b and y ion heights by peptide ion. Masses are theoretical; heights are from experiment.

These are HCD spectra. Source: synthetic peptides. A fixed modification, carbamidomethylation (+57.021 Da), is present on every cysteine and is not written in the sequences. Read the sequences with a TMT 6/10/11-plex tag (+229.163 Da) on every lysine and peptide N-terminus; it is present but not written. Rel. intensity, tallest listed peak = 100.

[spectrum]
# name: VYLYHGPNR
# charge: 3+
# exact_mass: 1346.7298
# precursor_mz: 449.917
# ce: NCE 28
175.119,9 [y1]
290.651,46 [y5(2+)]
329.239,6 [b1]
372.183,6 [y6(2+)]
386.215,19 [y3]
443.236,100 [y4]
453.258,20 [b5(2+)]
481.768,13 [b6(2+)]
492.302,22 [b2]
510.257,2 [y8(2+)]
580.295,29 [y5]
587.316,4 [b8(2+)]
605.386,49 [b3]
743.358,4 [y6]
768.449,51 [b4]

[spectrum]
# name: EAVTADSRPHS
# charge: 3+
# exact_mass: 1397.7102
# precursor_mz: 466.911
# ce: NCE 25
106.050,4 [y1]
243.109,2 [y2]
248.635,2 [y4(2+)]
292.151,100 [y5(2+)]
340.162,7 [y3]
349.664,8 [y6(2+)]
359.213,4 [b1]
385.183,20 [y7(2+)]
430.250,42 [b2]
435.707,31 [y8(2+)]
496.263,4 [y4]
529.318,71 [b3]
578.812,17 [b9(2+)]
583.295,23 [y5]
630.366,28 [b4]
647.341,17 [b10(2+)]
698.322,40 [y6]
701.403,6 [b5]
769.359,25 [y7]
816.430,43 [b6]
870.406,11 [y8]

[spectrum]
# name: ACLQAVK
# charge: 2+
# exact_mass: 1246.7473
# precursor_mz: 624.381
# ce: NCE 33
301.207,58 [b1]
376.276,100 [y1]
461.238,48 [b2]
475.344,39 [y2]
574.322,35 [b3]
674.440,39 [y4]
702.381,45 [b4]
773.418,41 [b5]
787.524,21 [y5]
872.486,33 [b6]
947.555,27 [y6]

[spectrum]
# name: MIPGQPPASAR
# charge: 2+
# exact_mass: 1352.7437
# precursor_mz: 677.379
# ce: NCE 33
175.119,17 [y1]
246.156,2 [y2]
361.211,100 [b1]
440.735,2 [y9(2+)]
474.295,80 [b2]
497.277,1 [y10(2+)]
501.278,3 [y5]
598.331,23 [y6]
628.369,5 [b4]
726.389,1 [y7]
756.428,23 [b5]
783.411,5 [y8]
880.464,69 [y9]
993.548,12 [y10]

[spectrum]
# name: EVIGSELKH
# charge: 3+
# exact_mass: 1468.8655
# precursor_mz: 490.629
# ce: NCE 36
156.077,100 [y1]
257.171,10 [y2(2+)]
313.713,8 [y3(2+)]
359.213,40 [b1]
421.750,4 [y5(2+)]
450.261,4 [y6(2+)]
458.281,74 [b2]
506.803,3 [y7(2+)]
513.335,46 [y2]
571.365,32 [b3]
626.419,12 [y3]
628.387,39 [b4]
657.905,38 [b8(2+)]
715.419,35 [b5]
755.461,4 [y4]
842.493,5 [y5]
844.461,46 [b6]
899.515,11 [y6]
957.545,14 [b7]
1012.599,3 [y7]